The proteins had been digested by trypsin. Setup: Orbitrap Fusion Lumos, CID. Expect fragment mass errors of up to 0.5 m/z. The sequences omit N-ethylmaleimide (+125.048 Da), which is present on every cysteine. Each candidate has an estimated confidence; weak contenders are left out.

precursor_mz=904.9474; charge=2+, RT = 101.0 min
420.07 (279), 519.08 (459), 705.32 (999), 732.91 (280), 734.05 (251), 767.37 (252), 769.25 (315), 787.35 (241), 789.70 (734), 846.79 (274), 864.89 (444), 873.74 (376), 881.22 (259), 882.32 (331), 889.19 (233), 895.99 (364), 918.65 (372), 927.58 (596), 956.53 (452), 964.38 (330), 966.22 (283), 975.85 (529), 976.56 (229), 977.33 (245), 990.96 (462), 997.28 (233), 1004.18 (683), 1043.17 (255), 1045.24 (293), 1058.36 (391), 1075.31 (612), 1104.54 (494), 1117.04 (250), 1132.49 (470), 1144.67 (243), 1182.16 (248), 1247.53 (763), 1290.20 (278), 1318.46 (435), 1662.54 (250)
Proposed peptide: TELFADGADAISVVTGDK, probability 99%
Modified residues: none; Formula: C78H125N19O30; Matched intensity: 45%; Bond coverage: 11 of 17; Measured neutral mass: 1807.880 Da; Order not fixed by the main ion series: T1-E2, L3-F4, A10-I11, S12-V13, T15-D17
Annotated peaks: y(4) (420.07) | y(5) (519.08) | y(7) (705.32) | y(9) (889.19) | y(10) (1004.18) | y(11) (1075.31) | y(12) (1132.49) | y(13) (1247.53) | y(14) (1318.46) | y(16)^2 (789.70) | b(11) (1104.54) | b(17) (1662.54) | b(8)-H2O (787.35) | precursor-H2O^2 (895.99)